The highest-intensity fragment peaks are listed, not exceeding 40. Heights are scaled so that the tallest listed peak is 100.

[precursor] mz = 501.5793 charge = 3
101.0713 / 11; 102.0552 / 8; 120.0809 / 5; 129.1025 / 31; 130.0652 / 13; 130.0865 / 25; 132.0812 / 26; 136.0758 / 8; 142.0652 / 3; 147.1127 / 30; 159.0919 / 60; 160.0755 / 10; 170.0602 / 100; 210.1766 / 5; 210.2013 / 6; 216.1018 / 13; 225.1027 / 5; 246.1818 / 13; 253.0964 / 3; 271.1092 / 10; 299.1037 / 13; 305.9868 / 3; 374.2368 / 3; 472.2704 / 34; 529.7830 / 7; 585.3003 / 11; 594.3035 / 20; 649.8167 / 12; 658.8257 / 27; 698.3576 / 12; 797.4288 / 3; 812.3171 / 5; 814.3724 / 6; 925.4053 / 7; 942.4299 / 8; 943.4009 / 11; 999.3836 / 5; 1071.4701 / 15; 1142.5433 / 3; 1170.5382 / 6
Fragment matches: 147.11 y(1) +K | 246.18 y(2) +V | 374.24 y(3) +Q | 472.27 y(8)(2+) | 529.78 y(9)(2+) +D | 594.30 y(10)(2+) +E | 658.83 y(11)(2+) +E | 129.10 y(1)-18 | 130.09 y(1)-17 | 585.30 y(10)-18(2+) | 649.82 y(11)-18(2+) | 999.38 b(8)-17 | 101.07 imm. Q | 102.06 imm. E | 159.09 imm. W
Candidate: WEEDERNGLQVK
Certainty: 99%
Molecular formula: C64H99N19O23
Theoretical neutral mass: 1501.7161 Da
Mass error: -0.0 ppm
Backbone bonds with an ion: 7 of 11
Protein match: Conjugative transposon protein Tn1549-like, CTn5-Orf2 (CD630_18460, Q187F5)
Neutral mass: 1501.716 Da
Stretches of unproven order: E5-L9

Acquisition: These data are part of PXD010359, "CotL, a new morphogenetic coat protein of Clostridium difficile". The biological material was derived from Clostridioides difficile 630. Sample details: strain: 630; material: spores; extract: total spore proteins, urea 8 M. Protein digestion was performed with trypsin. Run on Q Exactive HF, fragmented with HCD.